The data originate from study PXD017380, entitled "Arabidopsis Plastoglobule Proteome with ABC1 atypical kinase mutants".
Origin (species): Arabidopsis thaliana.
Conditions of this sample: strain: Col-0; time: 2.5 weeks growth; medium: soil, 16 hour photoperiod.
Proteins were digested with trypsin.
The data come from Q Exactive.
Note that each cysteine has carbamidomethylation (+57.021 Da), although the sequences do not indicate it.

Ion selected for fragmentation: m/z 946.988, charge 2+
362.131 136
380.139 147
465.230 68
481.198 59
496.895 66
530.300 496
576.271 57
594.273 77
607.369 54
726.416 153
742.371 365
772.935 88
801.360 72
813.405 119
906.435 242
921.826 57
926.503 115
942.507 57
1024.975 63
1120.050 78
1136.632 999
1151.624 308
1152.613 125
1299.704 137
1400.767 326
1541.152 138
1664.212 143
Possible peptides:
1. YSEITFP[Oxidation]ILAPDPATNK | 55%
Measured neutral mass: 1891.961 Da
Explained peaks: [(530.300, "y5"), (742.371, "y7"), (813.405, "y8"), (926.503, "y9"), (1152.613, "y11"), (1299.704, "y12"), (1400.767, "y13"), (380.139, "b3"), (594.273, "b5"), (362.131, "b3-18"), (576.271, "b5-18")]